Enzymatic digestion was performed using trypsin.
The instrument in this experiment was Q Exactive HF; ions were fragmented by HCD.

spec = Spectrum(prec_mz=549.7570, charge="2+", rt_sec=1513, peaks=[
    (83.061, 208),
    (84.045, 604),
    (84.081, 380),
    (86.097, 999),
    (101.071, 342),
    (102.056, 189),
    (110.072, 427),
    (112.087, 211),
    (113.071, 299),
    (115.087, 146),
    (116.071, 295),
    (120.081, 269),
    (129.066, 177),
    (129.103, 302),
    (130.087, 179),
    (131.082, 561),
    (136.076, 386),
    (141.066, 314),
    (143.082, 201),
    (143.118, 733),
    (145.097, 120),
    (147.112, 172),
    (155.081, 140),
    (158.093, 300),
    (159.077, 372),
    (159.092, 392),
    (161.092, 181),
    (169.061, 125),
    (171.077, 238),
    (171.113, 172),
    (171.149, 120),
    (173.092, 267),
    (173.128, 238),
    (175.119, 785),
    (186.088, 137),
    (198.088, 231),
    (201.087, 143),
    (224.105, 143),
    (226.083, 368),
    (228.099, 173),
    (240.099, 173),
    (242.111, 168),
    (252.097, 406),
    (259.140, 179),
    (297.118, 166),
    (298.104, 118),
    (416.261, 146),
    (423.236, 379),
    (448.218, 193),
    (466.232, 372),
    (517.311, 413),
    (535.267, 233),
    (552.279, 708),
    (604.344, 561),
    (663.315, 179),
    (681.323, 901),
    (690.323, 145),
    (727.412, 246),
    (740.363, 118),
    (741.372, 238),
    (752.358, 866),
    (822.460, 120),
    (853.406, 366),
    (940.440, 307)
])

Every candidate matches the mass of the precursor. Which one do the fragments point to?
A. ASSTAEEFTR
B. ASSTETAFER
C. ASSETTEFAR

A, peptide ASSTAEEFTR.

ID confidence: firm
Ion assignments:
* 84.045 = imm E-H2O
* 102.056 = imm E
* 112.087 = imm R-NH3
* 120.081 = imm F
* 131.082 = a2
* 141.066 = b2-H2O
* 158.093 = y1-NH3
* 159.077 = b2
* 175.119 = y1
* 228.099 = b3-H2O
* 259.140 = y2-NH3
* 423.236 = y3
* 552.279 = y4
* 663.315 = y5-H2O
* 681.323 = y5
* 752.358 = y6
* 853.406 = y7
* 940.440 = y8